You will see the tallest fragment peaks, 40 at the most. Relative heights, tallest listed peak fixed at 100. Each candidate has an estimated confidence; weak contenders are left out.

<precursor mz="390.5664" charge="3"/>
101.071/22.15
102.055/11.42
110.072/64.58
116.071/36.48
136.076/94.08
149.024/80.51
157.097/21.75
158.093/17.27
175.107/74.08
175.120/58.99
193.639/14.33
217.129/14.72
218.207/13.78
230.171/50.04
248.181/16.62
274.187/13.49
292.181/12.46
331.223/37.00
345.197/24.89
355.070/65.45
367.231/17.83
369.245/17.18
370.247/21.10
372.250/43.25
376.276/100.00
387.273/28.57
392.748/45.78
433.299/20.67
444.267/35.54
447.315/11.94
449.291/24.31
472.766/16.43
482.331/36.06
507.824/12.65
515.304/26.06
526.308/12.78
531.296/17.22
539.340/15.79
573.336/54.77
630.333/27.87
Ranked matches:
#1 (+229.16)-DSVLTHLR: 0.70
#2 (+229.16)-DLGPNGLVR: 0.10
#3 something unlisted: 0.20
Measured neutral mass: 1168.677 Da
Matched peaks, assuming the first: 110.072 = H immonium | 158.093 = y(1)-17 | 175.120 = y(1) | 230.171 = tag ion | 345.197 = b(1) | 526.308 = y(4) | 531.296 = b(3)

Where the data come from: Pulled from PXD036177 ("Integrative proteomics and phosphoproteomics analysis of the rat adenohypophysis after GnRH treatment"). The material is from Rattus norvegicus. The sample: material: adenohypophysis; multiplexed conditions: negative control and GnRH (gonadorelin) treated. For digestion, trypsin was used. Precursors were fragmented using HCD; instrument: Q Exactive HF.